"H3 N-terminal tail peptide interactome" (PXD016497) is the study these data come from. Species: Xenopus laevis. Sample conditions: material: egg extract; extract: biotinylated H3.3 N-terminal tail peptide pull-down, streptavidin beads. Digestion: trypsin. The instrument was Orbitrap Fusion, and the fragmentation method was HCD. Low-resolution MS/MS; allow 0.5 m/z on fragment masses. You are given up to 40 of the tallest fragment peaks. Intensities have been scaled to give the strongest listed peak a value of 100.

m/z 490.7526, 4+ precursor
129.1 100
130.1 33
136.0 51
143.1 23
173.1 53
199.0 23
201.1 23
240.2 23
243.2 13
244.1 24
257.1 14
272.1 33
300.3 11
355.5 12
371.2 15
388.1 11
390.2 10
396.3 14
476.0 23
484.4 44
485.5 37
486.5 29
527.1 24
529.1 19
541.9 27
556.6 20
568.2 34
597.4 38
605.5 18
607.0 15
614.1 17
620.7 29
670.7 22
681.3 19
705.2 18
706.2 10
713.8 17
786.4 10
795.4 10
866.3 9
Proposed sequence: TVAVYSEQDTGQIHRQK (confident, 99%)
PTMs: none | Formula: C83H134N26O29 | Calculated mass: 1958.9810 Da | Share of listed intensity explained: 52% | Source protein: Pyruvate carboxylase (LOC108715122, A0A1L8GCZ4) | Position in protein: 63-79 | Organism: Xenopus laevis
Ion assignments: 568.2 y4; 681.3 y5; 866.3 y7; 484.4 y8++; 541.9 y9++; 670.7 y11++; 713.8 y12++; 795.4 y13++; 201.1 b2; 272.1 b3; 371.2 b4; 129.1 y1-H2O; 257.1 y2-H2O; 173.1 a2; 244.1 a3; 605.5 b16+++ or y10++; 136.0 immonium Y